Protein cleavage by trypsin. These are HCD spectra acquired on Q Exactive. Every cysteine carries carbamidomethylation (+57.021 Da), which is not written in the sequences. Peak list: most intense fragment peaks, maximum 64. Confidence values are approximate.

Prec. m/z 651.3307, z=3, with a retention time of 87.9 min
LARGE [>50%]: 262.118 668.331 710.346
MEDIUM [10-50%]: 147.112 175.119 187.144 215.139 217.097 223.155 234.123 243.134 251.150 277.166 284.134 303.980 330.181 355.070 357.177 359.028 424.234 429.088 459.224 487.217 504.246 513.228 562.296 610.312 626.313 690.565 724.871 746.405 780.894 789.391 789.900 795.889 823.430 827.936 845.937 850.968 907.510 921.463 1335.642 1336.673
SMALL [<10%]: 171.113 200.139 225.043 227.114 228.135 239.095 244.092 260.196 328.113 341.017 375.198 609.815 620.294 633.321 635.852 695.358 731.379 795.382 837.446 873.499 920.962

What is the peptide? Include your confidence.
FNLEIPDDGKLPSLEGHA [99%]

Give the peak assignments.
227.114 y2; 234.123 a2; 262.118 b2; 284.134 y3; 328.113 PDD internal; 357.177 NLE internal; 375.198 b3; 487.217 b4-NH3; 504.246 b4; 513.228 PDDGK internal; 562.296 y11²⁺; 626.313 PDDGKL internal; 668.331 y13²⁺; 710.346 y7; 724.871 y14²⁺; 789.391 y15²⁺; 823.430 y8; 845.937 y16²⁺; 1335.642 y13

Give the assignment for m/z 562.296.
Identity of m/z 562.296: y11²⁺ - the last 11 residues (DGKLPSLEGHA), charge 2+.

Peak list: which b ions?
b2, b3 and b4.

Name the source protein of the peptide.
Steroid 17-alpha-hydroxylase/17,20 lyase (CYP17A1, P05185), residues 463 to 480; the same sequence is also encoded elsewhere (other genes: 1).

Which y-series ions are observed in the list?
y2, y3, y7, y8, y11, y13, y14, y15 and y16.